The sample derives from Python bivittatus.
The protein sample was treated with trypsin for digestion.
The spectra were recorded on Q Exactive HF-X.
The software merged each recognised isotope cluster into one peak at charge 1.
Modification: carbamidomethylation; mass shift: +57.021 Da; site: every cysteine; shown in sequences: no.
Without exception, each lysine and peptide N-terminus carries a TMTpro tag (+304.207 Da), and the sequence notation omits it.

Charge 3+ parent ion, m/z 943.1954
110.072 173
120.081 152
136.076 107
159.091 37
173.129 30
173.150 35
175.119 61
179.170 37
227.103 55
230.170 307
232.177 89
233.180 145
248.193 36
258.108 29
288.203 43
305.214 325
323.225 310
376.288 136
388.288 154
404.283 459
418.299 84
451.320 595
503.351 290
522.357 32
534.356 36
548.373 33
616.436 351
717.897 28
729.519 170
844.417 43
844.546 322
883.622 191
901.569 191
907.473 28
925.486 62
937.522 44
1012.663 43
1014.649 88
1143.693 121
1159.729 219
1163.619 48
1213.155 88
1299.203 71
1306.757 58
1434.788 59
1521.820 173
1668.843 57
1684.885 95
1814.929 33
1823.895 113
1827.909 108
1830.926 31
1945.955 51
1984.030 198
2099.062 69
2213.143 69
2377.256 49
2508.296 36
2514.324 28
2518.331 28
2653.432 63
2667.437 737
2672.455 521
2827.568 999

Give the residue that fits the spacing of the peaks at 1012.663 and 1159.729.
Measured gap 147.066 versus residue mass 147.068: a match to phenylalanine (F).

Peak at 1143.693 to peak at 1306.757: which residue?
The observed gap, 163.064, agrees with the residue mass of tyrosine (Y), 163.063.

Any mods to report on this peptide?
Nope.

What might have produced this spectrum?
VVLLDGIEYSCDFEKK [99%]

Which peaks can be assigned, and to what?
m/z 451.320: y1
m/z 883.622: y2
m/z 1012.663: y3
m/z 1159.729: y4
m/z 1434.788: y6
m/z 717.897: y6^2
m/z 1521.820: y7
m/z 1684.885: y8
m/z 907.473: y9^2
m/z 1984.030: y11
m/z 2099.062: y12
m/z 404.283: b1
m/z 503.351: b2
m/z 616.436: b3
m/z 729.519: b4
m/z 844.546: b5
m/z 901.569: b6
m/z 1014.649: b7
m/z 1143.693: b8
m/z 1306.757: b9
m/z 1668.843: b12
m/z 2377.256: b15
m/z 376.288: a1
m/z 937.522: precursor-NH3^3
m/z 2827.568: precursor
m/z 120.081: imm. F
m/z 136.076: imm. Y
m/z 305.214: tag ion

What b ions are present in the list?
b1, b2, b3, b4, b5, b6, b7, b8, b9, b12 and b15.

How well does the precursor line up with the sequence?
We calculate m/z 943.1959, so the error is -0.5 ppm.

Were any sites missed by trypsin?
Missed cleavages: 1; C-terminal to K15.